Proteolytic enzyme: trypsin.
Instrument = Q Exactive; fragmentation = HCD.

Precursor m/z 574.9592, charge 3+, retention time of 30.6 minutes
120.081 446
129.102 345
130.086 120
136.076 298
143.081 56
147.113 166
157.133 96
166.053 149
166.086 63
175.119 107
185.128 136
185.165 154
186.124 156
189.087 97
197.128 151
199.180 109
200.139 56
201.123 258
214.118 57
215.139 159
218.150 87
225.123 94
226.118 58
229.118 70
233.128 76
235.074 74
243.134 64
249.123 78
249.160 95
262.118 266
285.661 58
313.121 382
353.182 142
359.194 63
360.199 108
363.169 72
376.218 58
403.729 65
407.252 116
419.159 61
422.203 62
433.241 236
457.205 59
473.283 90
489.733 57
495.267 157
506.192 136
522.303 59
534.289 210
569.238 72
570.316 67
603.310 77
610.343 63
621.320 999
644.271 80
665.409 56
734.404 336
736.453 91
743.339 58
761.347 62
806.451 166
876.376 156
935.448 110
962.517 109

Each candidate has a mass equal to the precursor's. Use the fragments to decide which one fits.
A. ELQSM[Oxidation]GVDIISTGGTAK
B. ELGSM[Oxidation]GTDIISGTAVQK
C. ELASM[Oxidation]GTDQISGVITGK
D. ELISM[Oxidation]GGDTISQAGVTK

The peptide is ELQSM[Oxidation]GVDIISTGGTAK (A). Per candidate, the matched b and y ions number 11 for A, 2 for B, 2 for C and 2 for D.

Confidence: 99%
Assigned peaks: 147.113 is y1 | 218.150 is y2 | 376.218 is y4 | 433.241 is y5 | 534.289 is y6 | 621.320 is y7 | 734.404 is y8 | 962.517 is y10 | 243.134 is b2 | 761.347 is b7 | 876.376 is b8 | 129.102 is y1-H2O | 130.086 is y1-NH3 | 200.139 is y2-H2O | 201.123 is y2-NH3 | 359.194 is y4-NH3 | 603.310 is y7-H2O | 225.123 is b2-H2O | 353.182 is b3-H2O | 644.271 is b6-H2O | 743.339 is b7-H2O | 215.139 is a2 | 419.159 is int. M[Oxidation]GVD